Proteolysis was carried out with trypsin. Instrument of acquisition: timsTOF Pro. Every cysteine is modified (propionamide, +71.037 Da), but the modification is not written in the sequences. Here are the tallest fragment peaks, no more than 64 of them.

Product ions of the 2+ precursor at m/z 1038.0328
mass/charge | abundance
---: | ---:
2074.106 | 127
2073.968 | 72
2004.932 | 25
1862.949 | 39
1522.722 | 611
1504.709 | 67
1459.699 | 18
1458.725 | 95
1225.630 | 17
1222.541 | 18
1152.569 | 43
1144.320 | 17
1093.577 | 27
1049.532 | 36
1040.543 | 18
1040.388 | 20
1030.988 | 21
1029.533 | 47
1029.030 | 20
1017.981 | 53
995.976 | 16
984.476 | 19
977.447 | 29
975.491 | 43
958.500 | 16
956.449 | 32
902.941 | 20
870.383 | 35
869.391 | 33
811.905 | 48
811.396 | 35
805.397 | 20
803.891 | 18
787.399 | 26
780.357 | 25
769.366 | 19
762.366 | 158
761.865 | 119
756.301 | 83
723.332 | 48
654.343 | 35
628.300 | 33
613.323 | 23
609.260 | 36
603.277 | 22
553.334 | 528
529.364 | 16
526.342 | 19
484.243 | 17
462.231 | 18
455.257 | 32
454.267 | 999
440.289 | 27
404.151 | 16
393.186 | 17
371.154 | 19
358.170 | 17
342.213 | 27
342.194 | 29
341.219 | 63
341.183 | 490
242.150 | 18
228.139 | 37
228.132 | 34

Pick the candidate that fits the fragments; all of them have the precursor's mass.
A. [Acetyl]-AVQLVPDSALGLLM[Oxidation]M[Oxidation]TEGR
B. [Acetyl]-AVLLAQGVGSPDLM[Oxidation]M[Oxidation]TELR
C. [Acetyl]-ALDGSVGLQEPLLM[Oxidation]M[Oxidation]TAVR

A, that is, [Acetyl]-AVQLVPDSALGLLM[Oxidation]M[Oxidation]TEGR. Matched b and y ions per candidate: 13 for A, 1 for B and 0 for C.

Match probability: 99%
Ion assignments: {"int(QL)": 242.15, "b3": 341.18, "int(VQL)": 341.22, "int(PDSA)": 371.15, "int(VQLV)": 440.29, "b4": 454.27, "y4": 462.23, "int(PDSAL)": 484.24, "b5": 553.33, "y5": 609.26, "y6": 756.30, "y14^2+": 761.87, "y14^2+ isotope": 762.37, "y15^2+": 811.40, "y15^2+ isotope": 811.91, "y7": 869.39, "y9-CH4SO": 975.49, "parent-H2O^2+": 1029.03, "parent-NH3^2+": 1029.53, "b11": 1093.58, "y10": 1152.57, "y14-CH4SO": 1458.73, "y14-H2O": 1504.71, "y14": 1522.72, "y17": 1862.95}